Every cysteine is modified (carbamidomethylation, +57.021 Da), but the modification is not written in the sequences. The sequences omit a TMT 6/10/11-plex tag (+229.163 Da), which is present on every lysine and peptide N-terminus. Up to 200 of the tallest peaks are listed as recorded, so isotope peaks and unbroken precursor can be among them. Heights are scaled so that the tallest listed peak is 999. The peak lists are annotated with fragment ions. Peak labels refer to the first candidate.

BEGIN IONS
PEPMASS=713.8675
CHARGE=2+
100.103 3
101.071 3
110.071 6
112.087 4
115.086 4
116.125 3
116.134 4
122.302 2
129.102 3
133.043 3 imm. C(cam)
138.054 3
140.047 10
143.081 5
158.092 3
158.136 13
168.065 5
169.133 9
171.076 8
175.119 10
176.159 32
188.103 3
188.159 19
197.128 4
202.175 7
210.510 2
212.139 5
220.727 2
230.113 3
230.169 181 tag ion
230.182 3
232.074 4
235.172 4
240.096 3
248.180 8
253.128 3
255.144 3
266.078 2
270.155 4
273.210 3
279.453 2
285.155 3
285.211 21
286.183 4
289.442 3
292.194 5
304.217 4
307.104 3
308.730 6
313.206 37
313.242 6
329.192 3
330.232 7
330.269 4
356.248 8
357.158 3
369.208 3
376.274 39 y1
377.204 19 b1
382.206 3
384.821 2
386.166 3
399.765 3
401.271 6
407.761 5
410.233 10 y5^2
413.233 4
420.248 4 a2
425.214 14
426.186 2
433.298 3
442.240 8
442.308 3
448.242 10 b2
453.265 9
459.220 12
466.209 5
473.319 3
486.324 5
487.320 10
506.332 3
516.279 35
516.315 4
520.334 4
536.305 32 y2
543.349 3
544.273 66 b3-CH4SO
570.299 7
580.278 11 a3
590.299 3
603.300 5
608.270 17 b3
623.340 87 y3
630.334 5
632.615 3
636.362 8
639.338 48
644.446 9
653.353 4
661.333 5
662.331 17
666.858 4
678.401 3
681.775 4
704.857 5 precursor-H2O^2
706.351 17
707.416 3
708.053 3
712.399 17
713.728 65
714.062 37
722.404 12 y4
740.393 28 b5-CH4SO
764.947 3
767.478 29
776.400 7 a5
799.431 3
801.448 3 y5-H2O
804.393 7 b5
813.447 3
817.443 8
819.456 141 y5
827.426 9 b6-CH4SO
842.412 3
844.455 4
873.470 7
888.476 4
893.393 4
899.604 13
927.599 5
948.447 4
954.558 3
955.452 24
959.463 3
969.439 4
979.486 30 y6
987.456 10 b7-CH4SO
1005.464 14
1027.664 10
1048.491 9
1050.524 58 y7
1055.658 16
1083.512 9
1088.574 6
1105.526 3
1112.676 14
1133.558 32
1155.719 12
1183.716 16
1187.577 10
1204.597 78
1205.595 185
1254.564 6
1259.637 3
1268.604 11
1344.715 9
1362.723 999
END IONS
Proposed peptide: M[Oxidation]ACPVSCK
Conf.: 0.99
Next best: none found
Modified residues: oxidation on M1
Molecular formula: C53[13C]8H105N13[15N]2O17S3
Calculated mass: 1425.7184 Da
Source protein: Nematocyst expressed protein 3-like (v1g238655, A7RJ13)
Order not shown by the fragments: none

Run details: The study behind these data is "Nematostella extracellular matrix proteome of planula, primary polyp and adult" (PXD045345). Species of origin: Nematostella vectensis. Sample conditions: material: decellularized mesoglea (extracellular matrix). Proteolytic enzyme: trypsin. Recorded on Q Exactive.